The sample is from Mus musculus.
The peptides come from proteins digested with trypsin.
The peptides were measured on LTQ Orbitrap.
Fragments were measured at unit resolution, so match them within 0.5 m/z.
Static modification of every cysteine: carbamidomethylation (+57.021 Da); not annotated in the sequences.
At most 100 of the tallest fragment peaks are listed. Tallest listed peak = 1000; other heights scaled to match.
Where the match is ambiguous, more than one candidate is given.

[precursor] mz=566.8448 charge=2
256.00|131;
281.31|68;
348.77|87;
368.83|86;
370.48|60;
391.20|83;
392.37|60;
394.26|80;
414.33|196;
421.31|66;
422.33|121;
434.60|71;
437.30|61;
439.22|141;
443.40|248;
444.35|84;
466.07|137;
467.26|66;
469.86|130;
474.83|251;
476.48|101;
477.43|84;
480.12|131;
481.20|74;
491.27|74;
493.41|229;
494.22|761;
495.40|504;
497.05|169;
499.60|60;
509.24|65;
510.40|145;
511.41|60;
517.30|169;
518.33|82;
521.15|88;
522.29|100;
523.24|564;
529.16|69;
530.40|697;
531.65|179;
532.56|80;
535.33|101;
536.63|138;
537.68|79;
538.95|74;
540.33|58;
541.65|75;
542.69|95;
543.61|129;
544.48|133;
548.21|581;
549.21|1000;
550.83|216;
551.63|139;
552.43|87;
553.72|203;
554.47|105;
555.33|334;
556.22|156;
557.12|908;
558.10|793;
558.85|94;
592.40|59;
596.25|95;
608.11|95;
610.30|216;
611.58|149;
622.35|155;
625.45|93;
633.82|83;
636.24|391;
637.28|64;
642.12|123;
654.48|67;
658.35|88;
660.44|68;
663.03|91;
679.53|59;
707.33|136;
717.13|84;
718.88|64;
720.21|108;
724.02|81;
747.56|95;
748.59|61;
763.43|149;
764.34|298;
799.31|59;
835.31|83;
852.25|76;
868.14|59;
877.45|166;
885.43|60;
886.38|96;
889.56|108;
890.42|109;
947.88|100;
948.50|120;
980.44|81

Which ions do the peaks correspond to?
y4 523.24, y5 636.24, y6 764.34, y7 877.45, y7^2 439.22, y8 948.50, y8^2 474.83, b3 256.00, b6 610.30, b9 980.44, y3-18 391.20, b6-18 592.40, b7-17 707.33, y5 isotope 637.28

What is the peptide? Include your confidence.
{"ALALQLNQQK(+6.02)": "99%"}

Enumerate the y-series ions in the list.
y4, y5, y6, y7 and y8.

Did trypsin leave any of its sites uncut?
No.

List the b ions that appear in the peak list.
b3, b6 and b9.